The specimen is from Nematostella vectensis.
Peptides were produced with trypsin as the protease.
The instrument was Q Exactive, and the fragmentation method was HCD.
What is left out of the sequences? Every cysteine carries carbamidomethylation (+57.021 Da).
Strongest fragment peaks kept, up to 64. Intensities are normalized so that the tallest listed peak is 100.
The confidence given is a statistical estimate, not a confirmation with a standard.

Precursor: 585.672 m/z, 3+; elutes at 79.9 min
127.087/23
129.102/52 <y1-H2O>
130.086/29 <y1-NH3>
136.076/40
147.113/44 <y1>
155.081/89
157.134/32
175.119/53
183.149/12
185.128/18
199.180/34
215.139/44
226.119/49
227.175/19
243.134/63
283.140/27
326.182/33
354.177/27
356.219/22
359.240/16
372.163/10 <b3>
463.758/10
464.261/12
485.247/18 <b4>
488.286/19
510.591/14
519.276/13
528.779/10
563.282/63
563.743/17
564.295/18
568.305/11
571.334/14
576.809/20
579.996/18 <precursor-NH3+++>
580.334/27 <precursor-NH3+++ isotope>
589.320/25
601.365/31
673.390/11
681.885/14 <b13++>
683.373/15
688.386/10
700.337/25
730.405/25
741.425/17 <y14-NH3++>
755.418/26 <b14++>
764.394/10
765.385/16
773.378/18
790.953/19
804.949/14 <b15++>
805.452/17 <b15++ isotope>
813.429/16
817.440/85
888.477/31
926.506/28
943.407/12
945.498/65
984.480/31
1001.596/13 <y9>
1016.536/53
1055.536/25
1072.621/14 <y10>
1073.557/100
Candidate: (+43.01)-RGDIVVAGIGRPQFVK (confidence 30%)
Observed mass: 1753.994 Da